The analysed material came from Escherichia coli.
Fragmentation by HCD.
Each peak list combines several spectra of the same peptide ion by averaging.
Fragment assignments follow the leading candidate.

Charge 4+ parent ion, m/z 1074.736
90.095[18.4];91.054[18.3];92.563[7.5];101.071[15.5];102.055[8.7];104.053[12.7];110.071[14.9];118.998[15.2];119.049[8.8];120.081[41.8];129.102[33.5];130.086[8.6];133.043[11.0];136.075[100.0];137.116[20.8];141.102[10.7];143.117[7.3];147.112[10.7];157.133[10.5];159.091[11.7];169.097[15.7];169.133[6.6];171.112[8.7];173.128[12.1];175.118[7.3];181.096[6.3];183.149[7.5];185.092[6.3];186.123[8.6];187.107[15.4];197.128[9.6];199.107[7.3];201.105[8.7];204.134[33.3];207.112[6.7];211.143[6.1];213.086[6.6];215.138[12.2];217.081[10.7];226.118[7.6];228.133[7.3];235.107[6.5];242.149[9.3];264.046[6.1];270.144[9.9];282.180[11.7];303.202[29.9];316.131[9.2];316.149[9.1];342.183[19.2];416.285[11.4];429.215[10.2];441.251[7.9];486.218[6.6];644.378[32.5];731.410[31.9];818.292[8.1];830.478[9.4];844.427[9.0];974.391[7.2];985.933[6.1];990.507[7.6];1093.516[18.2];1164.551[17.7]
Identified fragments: y1+ +K at 147.112, y2+ +G at 204.134, y3+ +V at 303.202, y4+ +I at 416.285, y6+ +PM at 644.378, y7+ +S at 731.410, y8+ +V at 830.478, y9+ +C(+57.02) at 990.507, y10+ +C at 1093.516, y11+ +A at 1164.551, b2+ +VS at 187.107, y1-H2O+ at 129.102, y1-NH3+ at 130.086, y2-H2O+ at 186.123, b2-H2O+ at 169.097, b3-H2O+ at 282.180, int(SP) at 185.092, int(YA-CO) at 207.112, int(PD) at 213.086, int(DT) at 217.081, int(YA) at 235.107, int(LQ) at 242.149, int(CC(+57.02)) at 264.046, int(SPM) at 316.131, int(SID) at 316.149, int(PMI) at 342.183, int(SPMI) at 429.215, int(PMIV) at 441.251, Imm-Q at 101.071, Imm-E at 102.055, Imm-M at 104.053, Imm-F at 120.081, Imm-C(cam) at 133.043, Imm-Y at 136.075
Best hit: VSIDTSSLQYENDDLMRPDFNNDDYAIACC(+57.02)VSPMIVGK
P(correct): 0.90
Alternatives: -
Monoisotopic mass: 4294.9167 Da
From protein: Formate acetyltransferase 1 (pflB, P09373)
Protein positions: 391-428
Residues the ladder does not order: V1-S2, I3-I27, P33-M34